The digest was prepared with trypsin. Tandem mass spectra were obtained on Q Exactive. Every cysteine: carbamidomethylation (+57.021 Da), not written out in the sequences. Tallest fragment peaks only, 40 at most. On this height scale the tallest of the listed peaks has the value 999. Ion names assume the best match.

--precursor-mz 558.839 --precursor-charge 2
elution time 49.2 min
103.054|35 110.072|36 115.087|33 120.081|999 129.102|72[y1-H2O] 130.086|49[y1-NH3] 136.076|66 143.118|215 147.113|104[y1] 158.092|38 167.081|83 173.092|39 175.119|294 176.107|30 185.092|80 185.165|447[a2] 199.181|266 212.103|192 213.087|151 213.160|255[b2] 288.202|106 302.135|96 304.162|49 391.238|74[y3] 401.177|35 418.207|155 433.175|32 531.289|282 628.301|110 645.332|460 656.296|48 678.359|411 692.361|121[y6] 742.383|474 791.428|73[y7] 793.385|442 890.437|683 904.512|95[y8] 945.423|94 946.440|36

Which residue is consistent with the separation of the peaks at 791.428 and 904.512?
Between the peaks lies a gap of 113.084, matching leucine or isoleucine (L/I), for which the residue mass is 113.084.

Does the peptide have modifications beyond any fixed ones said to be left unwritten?
Negative.

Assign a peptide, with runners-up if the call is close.
IVLVTAEMIK (prob. 99%)
Likely co-fragmented peptide: IIPDFNELR/2 at m/z 558.81, with y1 175.119, y2 288.202, y4 531.289, y5 678.359, y6 793.385, y7 890.437